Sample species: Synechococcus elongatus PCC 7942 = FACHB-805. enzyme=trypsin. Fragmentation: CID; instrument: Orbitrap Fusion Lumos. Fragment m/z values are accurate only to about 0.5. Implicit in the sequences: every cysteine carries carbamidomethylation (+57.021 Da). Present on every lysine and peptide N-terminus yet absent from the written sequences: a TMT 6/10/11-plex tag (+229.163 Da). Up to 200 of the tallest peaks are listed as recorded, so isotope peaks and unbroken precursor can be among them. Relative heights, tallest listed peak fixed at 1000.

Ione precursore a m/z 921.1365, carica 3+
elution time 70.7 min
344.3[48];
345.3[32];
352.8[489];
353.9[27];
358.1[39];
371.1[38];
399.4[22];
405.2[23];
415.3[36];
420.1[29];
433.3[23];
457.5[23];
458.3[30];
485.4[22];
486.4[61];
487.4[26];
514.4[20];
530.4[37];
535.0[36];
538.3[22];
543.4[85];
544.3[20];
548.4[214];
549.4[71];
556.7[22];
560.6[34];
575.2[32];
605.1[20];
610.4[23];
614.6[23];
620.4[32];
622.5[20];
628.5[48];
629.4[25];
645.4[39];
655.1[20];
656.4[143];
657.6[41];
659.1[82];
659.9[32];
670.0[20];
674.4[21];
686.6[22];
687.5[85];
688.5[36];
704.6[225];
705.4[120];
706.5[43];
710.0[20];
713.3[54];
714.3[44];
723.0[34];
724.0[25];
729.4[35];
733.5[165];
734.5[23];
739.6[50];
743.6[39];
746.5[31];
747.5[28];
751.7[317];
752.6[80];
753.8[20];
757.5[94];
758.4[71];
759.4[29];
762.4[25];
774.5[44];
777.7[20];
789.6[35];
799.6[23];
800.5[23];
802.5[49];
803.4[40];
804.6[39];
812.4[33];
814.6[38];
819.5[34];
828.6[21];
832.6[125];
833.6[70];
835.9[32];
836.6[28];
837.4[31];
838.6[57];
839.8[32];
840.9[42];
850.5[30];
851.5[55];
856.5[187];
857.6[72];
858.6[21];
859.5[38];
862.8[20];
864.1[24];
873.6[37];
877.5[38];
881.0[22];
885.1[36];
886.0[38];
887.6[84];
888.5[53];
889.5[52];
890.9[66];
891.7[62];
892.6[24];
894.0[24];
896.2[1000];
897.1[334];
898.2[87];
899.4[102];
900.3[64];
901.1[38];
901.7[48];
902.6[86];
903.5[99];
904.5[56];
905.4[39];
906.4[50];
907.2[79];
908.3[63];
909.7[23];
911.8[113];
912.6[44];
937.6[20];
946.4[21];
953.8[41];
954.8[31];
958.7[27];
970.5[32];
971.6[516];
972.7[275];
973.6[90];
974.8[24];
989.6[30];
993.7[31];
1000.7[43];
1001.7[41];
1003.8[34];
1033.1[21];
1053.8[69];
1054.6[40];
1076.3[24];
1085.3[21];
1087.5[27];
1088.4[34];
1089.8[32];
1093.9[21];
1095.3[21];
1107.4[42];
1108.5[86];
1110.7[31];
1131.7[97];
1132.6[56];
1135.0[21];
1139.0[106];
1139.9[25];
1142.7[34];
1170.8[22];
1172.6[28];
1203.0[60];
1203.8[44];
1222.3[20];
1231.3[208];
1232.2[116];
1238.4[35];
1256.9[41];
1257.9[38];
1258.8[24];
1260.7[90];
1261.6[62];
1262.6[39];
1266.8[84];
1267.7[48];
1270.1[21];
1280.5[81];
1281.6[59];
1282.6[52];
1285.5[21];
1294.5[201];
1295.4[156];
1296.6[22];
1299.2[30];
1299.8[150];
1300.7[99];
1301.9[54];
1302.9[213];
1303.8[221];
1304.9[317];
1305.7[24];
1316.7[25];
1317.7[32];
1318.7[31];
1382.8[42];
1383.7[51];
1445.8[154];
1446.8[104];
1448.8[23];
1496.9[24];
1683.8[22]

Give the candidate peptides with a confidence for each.
AGGAGLTVDCEGQPAMVVDRPYLR, 0.99

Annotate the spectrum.
352.8  y5²⁺
415.3  b3
543.4  b5
544.3  b5 M+1
548.4  y4
549.4  y4 M+1
656.4  b6
659.1  y11²⁺
687.5  y5-NH3
688.5  y5-NH3 M+1
704.6  y5
705.4  y5 M+1
751.7  y13²⁺
757.5  b7
819.5  y6
856.5  b8
857.6  b8 M+1
896.2  y15²⁺
971.6  b9
972.7  b9 M+1
1131.7  b10 or y9-NH3
1139.0  y20²⁺
1231.3  y23²⁺
1260.7  b11
1261.6  b11 M+1
1294.5  b23²⁺
1299.8  y11-NH3
1300.7  y11-NH3 M+1
1316.7  y11
1317.7  b12
1318.7  b12 M+1
1445.8  b13
1446.8  b13 M+1

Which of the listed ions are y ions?
y4, y5, y6, y11, y13, y15, y20 and y23.

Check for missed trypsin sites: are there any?
Zero.

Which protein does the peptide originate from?
Glycine cleavage T-protein-like (Synpcc7942_0954, Q31PN5), residues 308 to 331.